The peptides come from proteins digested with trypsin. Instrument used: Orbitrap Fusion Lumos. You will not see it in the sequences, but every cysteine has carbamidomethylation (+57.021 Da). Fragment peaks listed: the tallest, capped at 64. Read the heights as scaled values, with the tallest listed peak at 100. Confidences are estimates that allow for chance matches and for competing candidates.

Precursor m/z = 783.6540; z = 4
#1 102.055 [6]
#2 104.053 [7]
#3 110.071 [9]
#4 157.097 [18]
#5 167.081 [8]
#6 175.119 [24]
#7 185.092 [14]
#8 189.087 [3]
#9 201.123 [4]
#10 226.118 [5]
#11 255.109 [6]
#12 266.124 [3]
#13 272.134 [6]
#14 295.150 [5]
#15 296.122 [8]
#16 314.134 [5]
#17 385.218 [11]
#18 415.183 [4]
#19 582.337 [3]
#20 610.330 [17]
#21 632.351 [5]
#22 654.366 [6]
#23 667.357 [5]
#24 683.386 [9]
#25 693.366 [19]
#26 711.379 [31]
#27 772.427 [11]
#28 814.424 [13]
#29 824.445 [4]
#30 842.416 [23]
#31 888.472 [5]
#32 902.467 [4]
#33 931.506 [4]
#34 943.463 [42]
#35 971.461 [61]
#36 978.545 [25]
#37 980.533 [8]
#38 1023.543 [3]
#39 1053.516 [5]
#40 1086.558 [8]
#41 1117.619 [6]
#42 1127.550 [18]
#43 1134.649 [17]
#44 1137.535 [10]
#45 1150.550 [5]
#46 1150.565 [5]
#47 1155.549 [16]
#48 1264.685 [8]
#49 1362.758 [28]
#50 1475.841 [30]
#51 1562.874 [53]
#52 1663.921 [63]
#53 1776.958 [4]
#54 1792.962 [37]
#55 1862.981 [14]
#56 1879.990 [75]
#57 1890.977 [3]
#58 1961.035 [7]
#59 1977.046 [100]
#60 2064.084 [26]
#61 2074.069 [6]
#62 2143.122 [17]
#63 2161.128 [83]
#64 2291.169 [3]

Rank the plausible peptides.
DRLPQTMEPSPSETSLVERPQVGSVVHR
P(correct): 0.99

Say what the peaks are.
  102.055 immonium E
  104.053 immonium M
  110.071 immonium H
  157.097 int. VG
  167.081 int. PS-H2O
  175.119 y_1
  185.092 int. PS
  189.087 int. TS
  201.123 int. SL
  226.118 int. PQ
  255.109 b_2-NH3
  272.134 b_2
  295.150 y_2-NH3
  296.122 int. EPS-H2O
  314.134 int. EPS
  385.218 b_3
  415.183 int. PSET
  582.337 a_5
  610.330 b_5
  632.351 y_11²⁺
  654.366 y_6
  683.386 a_6
  693.366 b_6-H2O
  711.379 b_6
  814.424 a_7
  842.416 b_7
  888.472 y_16-NH3²⁺
  943.463 a_8
  971.461 b_8
  978.545 y_9
  1023.543 y_19-H2O²⁺
  1117.619 y_10-NH3
  1127.550 a_10
  1134.649 y_10
  1137.535 b_10-H2O
  1155.549 b_10
  1362.758 y_12
  1475.841 y_13
  1562.874 y_14
  1663.921 y_15
  1792.962 y_16
  1862.981 y_17-NH3
  1879.990 y_17
  1977.046 y_18
  2064.084 y_19
  2143.122 y_20-H2O
  2161.128 y_20

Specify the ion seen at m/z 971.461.
You are looking at b_8 at m/z 971.461, which corresponds to the first 8 residues (DRLPQTME), charge 1+.

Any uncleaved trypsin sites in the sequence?
Missed after R2; count 1.

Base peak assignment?
You are looking at y_18 at m/z 1977.046, which corresponds to the last 18 residues (PSETSLVERPQVGSVVHR), charge 1+.

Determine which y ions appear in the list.
y1, y6, y9, y10, y11, y12, y13, y14, y15, y16, y17, y18, y19 and y20.